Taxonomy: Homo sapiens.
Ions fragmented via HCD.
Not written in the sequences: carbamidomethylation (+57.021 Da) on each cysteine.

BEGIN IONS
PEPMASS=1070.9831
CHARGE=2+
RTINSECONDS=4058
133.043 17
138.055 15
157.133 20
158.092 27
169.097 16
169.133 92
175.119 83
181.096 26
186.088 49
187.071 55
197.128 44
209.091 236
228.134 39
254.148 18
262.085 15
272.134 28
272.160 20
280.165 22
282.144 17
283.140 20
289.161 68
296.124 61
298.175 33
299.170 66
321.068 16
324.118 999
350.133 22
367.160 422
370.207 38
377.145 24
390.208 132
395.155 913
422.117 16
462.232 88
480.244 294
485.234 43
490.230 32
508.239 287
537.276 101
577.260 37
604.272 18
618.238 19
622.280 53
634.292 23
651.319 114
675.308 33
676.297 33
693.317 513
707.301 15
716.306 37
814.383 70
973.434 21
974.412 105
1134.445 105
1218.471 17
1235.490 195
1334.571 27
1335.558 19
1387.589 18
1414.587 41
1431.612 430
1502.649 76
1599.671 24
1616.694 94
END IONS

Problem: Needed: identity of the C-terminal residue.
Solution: It is arginine (R).

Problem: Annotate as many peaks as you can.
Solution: y1 +R = 175.119; y2 +N = 289.161; y3 +T = 390.208; y4 +F = 537.276; y5 +N = 651.319; y6 +Y = 814.383; y7 +C = 974.412; y8 +C = 1134.445; y9 +T = 1235.490; y11 +PV = 1431.612; y11++ = 716.306; y12 +A = 1502.649; y13 +N = 1616.694; y1-NH3 = 158.092; y2-NH3 = 272.134; y5-NH3 = 634.292; y9-NH3 = 1218.471; y11-NH3 = 1414.587; y11-H2O++ = 707.301; y13-NH3 = 1599.671; b2-NH3 = 209.091; b3-NH3 = 324.118; b4-NH3 = 395.155; b5-NH3 = 508.239; b6-NH3 = 622.280; b7-NH3 = 693.317; int AP = 169.097; int PV-CO = 169.133; int NA = 186.088; int DA = 187.071; int PV = 197.128; int IN = 228.134; int TC = 262.085; int PVT-H2O = 280.165; int NAP = 283.140; int PVT = 298.175; int AIN = 299.170; int CC = 321.068; int AINA = 370.207; int TCC = 422.117; int PVTCC = 618.238; imm C(cam) = 133.043

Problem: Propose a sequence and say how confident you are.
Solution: QPDAINAPVTCCYNFTNR
Est. probability: 0.99

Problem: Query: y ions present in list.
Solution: y1, y2, y3, y4, y5, y6, y7, y8, y9, y11, y12 and y13.

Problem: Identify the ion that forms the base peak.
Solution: You are looking at b3-NH3 at m/z 324.118, which corresponds to the first 3 residues (QPD), charge 1+ after loss of ammonia.

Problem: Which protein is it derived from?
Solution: C-C motif chemokine 2 (CCL2, P13500), residues 24 to 41.

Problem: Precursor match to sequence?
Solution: The theoretical value, m/z 1070.9806, yields a relative error of +2.4 ppm.